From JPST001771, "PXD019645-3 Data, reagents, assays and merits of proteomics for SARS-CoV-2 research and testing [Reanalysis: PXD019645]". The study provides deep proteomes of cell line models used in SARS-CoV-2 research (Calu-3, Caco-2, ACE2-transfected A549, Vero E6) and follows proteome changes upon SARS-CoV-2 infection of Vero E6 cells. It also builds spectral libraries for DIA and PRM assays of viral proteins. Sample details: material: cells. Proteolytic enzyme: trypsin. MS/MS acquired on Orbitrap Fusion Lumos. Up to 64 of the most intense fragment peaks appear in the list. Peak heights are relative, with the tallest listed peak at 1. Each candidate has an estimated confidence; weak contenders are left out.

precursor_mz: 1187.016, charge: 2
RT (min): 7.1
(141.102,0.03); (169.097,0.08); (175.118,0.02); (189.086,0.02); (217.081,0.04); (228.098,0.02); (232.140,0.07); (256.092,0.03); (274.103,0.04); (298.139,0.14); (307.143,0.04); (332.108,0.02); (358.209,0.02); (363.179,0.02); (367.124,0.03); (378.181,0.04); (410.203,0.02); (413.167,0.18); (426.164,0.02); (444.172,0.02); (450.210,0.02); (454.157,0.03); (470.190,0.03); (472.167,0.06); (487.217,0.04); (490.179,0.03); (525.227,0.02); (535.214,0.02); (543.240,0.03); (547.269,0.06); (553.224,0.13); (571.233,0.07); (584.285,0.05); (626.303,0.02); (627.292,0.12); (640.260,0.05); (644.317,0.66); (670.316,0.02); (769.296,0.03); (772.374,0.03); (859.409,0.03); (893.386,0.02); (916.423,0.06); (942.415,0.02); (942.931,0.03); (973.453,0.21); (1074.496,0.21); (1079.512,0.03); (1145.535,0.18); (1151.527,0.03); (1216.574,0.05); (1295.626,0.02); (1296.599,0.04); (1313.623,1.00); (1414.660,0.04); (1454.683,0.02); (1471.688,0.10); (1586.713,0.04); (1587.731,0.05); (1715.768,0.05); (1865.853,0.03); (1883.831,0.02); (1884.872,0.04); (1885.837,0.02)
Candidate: SEDGTPAEDGTPAATGGSQPPSMGR (prob. 99%)
Formula: C94H149N29O41S; Monoisotopic mass: 2372.0186 Da; Intensity explained: 84%; Cleavages seen: 21 of 24; Order not fixed by the main ion series: S1-E2, G4-T5, P6-A7
Ion assignments: {"175.118": "y1 +R", "232.140": "y2 +G", "363.179": "y3 +M", "450.210": "y4 +S", "547.269": "y5 +P", "644.317": "y6 +P", "772.374": "y7 +Q", "859.409": "y8 +S", "916.423": "y9 +G", "973.453": "y10 +G", "1074.496": "y11 +T", "1145.535": "y12 +A", "1216.574": "y13 +A", "1313.623": "y14 +P", "1414.660": "y15 +T", "1471.688": "y16 +G", "1586.713": "y17 +D", "1715.768": "y18 +E", "1883.831": "y20 +PA", "942.415": "y20(2+)", "217.081": "b2 +SE", "332.108": "b3 +D", "490.179": "b5 +GT", "626.303": "y6-18", "627.292": "y6-17", "1295.626": "y14-18", "1296.599": "y14-17", "1454.683": "y16-17", "1865.853": "y20-18", "472.167": "b5-18", "640.260": "b7-18", "769.296": "b8-18", "189.086": "a2", "141.102": "int PA-28", "169.097": "int PA", "256.092": "int DGT-18", "274.103": "int DGT", "298.139": "int PAE", "410.203": "int SQPP", "413.167": "int PAED", "470.190": "int PAEDG", "571.233": "int PAEDGT"}